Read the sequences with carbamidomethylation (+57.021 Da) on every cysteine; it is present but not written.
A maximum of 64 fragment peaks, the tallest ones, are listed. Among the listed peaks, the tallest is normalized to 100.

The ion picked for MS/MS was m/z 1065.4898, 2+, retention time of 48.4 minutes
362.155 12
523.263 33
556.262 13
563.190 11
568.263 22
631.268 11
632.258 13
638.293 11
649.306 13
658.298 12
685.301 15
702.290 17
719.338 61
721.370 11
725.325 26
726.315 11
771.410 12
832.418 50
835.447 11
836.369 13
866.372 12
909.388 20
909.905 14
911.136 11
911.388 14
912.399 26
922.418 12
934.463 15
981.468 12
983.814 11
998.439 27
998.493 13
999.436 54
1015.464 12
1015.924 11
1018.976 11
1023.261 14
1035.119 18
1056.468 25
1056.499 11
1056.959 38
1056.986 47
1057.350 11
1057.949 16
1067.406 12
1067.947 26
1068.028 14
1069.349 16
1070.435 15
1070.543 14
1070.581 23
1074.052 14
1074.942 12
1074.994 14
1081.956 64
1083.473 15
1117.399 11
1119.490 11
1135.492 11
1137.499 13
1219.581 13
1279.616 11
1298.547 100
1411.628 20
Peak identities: y4 (523.263); y5 (638.293); y6 (725.325); y7 (911.388); y8 (998.439); y9 (1135.492); y10 (1298.547); y11 (1411.628); b5 (556.262); b6 (719.338); b7 (832.418); b10 (1219.581); y13-NH3^2 (836.369); precursor-H2O^2 (1056.468); precursor-NH3^2 (1056.986)
Best hit: IAEQNYIYHSWSDNYAR
ID confidence: very high, 99%
Molecular formula: C96H132N26O30; Calculated mass: 2128.9603 Da; Error: +2.2 ppm; Protein match: Peptidase C51 domain-containing protein (EDS130_LOCUS23196, A0A814TIX3); Protein positions: 137-153; Residues the ladder does not order: I1-N5, N14-R17

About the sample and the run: Organism of origin: Adineta vaga. Recorded for this sample: material: whole animal soluble protein extract. Proteins were proteolysed with trypsin. Which instrument? timsTOF Pro.